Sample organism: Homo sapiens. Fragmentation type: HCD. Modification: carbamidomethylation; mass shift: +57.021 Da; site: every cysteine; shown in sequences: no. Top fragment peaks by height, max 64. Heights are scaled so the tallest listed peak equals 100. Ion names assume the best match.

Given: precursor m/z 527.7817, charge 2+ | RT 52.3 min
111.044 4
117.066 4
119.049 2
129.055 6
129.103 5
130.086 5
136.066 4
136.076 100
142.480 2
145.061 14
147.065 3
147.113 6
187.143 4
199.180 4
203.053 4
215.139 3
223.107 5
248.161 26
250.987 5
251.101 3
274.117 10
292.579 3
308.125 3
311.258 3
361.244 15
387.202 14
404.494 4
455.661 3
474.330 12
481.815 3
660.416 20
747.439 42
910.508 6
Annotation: y1+ (147.113); y2+ (248.161); y3+ (361.244); y4+ (474.330); y5+ (660.416); y6+ (747.439); y7+ (910.508); b2+ (145.061); b3+ (308.125); y1-H2O+ (129.103); y1-NH3+ (130.086); a2+ (117.066); int(IT-CO) (187.143); int(IT) (215.139); int(YS-CO) (223.107); int(YS) (251.101); int(SW) (274.117); int(SWL) (387.202); imm. Y (136.076)
Peptide candidates:
1. SGYSWLITK (confidence 99%)
PTMs: none
Molecular formula: C50H75N11O14
Theoretical neutral mass: 1053.5495 Da
Error: -0.6 ppm
Bonds covered: 7 of 8
From protein: Histone-lysine N-methyltransferase PRDM7 (PRDM7, Q9NQW5)
Residues: 289-297
Organism: Homo sapiens
Measured neutral mass: 1053.549 Da
Stretches of unproven order: S1-G2